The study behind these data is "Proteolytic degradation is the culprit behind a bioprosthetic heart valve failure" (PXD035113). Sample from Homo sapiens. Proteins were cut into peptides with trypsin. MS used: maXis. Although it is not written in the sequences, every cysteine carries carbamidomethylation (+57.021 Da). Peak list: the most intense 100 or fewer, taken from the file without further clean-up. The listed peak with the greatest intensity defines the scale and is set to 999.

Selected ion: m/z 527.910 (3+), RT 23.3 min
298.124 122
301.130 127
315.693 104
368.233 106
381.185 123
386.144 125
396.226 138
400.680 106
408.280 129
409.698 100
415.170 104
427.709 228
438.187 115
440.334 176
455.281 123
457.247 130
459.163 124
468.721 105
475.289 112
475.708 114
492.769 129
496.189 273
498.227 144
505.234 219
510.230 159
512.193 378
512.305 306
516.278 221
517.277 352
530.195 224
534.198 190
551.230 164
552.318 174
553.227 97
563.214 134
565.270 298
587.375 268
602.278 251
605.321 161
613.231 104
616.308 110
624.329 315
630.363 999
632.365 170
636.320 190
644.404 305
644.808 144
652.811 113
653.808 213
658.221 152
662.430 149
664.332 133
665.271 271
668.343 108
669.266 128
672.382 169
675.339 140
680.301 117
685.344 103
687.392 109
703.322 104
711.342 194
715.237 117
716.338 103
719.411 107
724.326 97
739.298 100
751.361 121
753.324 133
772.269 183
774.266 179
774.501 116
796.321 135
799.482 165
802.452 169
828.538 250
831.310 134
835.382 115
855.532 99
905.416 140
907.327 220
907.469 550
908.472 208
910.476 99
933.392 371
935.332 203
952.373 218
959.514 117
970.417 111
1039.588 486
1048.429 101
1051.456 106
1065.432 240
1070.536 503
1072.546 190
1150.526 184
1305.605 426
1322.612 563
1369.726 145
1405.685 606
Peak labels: 386.144 = b7-H2O 2+, 415.170 = internal HYGG, 512.193 = b4, 517.277 = y4, 613.231 = b10 2+, 630.363 = y5, 658.221 = b5-NH3, 711.342 = y12 2+, 715.237 = b6-NH3, 772.269 = b7-NH3, 907.469 = y8, 908.472 = y8 isotope, 935.332 = b8-NH3, 952.373 = b8, 1048.429 = b9-NH3, 1065.432 = b9, 1070.536 = y9, 1305.605 = y11-NH3, 1322.612 = y11
Interpretation: CVN(deam)HYGGYLCLPK 0.95
Chemical formula: C70H104N18O20S2; Share of listed intensity explained: 30%; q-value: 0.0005; Taxon: Homo sapiens; Neutral mass: 1580.708 Da